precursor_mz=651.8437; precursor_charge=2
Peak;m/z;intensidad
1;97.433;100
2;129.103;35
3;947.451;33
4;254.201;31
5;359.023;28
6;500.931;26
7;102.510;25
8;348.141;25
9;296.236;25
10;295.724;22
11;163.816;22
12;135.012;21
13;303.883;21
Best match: KLNPSQNASTSR, probability 60%
Identified fragments: y9 at 947.451

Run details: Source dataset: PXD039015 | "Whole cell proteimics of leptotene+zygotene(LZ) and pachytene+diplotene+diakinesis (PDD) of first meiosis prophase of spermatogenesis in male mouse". Source species: Mus musculus. The sample was digested using trypsin. Acquisition: HCD on Q Exactive Plus.